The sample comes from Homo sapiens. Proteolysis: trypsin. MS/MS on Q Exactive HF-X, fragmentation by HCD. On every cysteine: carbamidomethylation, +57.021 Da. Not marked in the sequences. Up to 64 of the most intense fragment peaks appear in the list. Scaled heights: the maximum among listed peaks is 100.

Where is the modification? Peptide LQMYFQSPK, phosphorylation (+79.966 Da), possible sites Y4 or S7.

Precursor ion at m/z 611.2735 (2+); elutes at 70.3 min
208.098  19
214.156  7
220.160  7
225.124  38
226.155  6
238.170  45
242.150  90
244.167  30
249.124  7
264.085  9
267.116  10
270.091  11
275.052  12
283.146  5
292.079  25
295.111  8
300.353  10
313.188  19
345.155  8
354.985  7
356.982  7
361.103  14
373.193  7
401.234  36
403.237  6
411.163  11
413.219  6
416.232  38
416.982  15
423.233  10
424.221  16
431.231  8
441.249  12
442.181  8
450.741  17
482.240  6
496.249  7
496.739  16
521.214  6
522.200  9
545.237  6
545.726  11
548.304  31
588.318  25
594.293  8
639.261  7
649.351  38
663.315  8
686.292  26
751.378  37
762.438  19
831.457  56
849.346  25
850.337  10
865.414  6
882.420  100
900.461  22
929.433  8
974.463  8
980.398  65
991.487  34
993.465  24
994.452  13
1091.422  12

y3 at 411.163 and y5 at 686.292 can be explained by S7 but not by Y4. The site of modification is S7; the peptide is LQMYFQS[Phospho]PK.

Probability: 0.99
Peaks accounted for:
- a2, 214.156
- b2-NH3, 225.124
- y2-H2O, 226.155
- b2, 242.150
- y2, 244.167
- int(MY-CO), 267.116
- int(MY), 295.111
- y3-H3PO4, 313.188
- b3, 373.193
- y3, 411.163
- y4-H3PO4, 441.249
- int(MYF), 442.181
- y4-H2O, 521.214
- y4-NH3, 522.200
- y8-H2O^2, 545.726
- y5-H3PO4, 588.318
- y5, 686.292
- y6-H3PO4, 751.378
- y6, 849.346
- y7-H3PO4, 882.420
- y7, 980.398
- y8-NH3, 1091.422